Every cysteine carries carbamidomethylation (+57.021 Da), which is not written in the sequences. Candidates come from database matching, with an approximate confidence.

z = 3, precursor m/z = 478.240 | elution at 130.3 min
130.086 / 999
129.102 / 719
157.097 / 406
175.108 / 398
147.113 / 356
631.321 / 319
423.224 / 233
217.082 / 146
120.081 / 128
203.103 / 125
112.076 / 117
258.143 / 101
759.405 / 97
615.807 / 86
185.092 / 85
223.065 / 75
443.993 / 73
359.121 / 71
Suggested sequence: TTDENLKAHFEK
Posterior probability: 0.90
Next best: none close
Monoisotopic mass: 1431.6994 Da
Backbone bonds with an ion: 4 of 11
Stretches of unproven order: D3-K7, A8-H9, F10-E11
Fragment assignments: 130.086 (y1-NH3) | 129.102 (y1-H2O) | 175.108 (a2) | 147.113 (y1) | 631.321 (y5) | 423.224 (y3) | 217.082 (internal-TD) | 120.081 (imm. F) | 203.103 (b2) | 258.143 (y2-H2O) | 615.807 (y10 2+) | 185.092 (b2-H2O) | 359.121 (internal-DEN)

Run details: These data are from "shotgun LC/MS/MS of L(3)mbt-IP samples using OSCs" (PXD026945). Material from Drosophila melanogaster was analysed. Conditions of this sample: strain: ovarian somatic cells (OSC); material: nuclear extract; medium: Shields and Sang M3 insect medium with fly extract and FBS; extract: anti-L(3)mbt immunoprecipitate. Peptides were produced with trypsin as the protease. Fragmentation: HCD; instrument: Q Exactive Plus.